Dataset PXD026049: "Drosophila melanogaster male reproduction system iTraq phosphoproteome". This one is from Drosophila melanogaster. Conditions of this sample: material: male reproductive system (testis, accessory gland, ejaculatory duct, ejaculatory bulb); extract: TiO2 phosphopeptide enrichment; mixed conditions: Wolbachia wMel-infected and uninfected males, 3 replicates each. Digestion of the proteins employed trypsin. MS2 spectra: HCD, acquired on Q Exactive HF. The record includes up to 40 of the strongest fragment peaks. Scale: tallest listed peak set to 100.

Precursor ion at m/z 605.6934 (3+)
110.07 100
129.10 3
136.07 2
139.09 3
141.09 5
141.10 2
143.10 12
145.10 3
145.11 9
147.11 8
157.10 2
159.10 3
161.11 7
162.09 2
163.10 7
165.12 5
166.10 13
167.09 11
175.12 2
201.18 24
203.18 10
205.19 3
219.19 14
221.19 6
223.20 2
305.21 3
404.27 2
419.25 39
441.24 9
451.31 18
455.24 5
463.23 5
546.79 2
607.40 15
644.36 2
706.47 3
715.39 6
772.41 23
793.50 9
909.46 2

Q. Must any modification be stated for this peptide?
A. Yes. Present: an iTRAQ 8-plex tag on the N-terminus and an iTRAQ 8-plex tag on K13.

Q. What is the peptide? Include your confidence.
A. {"(itraq8)-NPAGAGHLSVGVK(itraq8)": "confident"}

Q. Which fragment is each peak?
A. {"y1": 451.31, "y3": 607.40, "y4": 706.47, "y5": 793.50, "b1": 419.25, "b4": 644.36, "b5": 715.39, "b6": 772.41, "b7": 909.46, "b7^2+": 455.24, "int VG-CO": 129.10, "int VG": 157.10, "immonium H": 110.07, "cleaved tag": 305.21}

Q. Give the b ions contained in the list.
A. b1, b4, b5, b6 and b7.

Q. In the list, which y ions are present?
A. y1, y3, y4 and y5.